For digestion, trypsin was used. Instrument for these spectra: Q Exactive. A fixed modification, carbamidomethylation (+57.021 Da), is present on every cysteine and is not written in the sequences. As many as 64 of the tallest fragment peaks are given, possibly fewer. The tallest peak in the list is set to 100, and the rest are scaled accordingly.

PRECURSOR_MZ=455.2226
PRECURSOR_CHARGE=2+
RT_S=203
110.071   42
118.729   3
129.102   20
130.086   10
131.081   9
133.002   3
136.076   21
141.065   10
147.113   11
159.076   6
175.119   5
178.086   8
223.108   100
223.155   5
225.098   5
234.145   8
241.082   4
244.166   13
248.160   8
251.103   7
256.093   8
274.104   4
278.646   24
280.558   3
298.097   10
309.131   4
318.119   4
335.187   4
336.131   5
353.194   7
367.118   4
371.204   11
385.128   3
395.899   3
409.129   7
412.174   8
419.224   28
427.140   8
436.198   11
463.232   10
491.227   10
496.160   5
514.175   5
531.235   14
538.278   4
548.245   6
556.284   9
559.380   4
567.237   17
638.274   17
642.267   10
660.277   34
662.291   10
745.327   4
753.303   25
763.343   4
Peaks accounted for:
147.113 y1
248.160 y2
419.224 y4
556.284 y5
278.646 y5^2
335.187 y6^2
241.082 b2
491.227 b4
548.245 b5
662.291 b6
763.343 b7
129.102 y1-H2O
130.086 y1-NH3
538.278 y5-H2O
745.327 b7-H2O
463.232 a4
309.131 int HGN
110.071 immonium H
Potential peptides:
* (-17.03)-QELHGNTK: 0.90
Share of listed intensity explained: 33%
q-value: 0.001
Stretches of unproven order: Q1-E2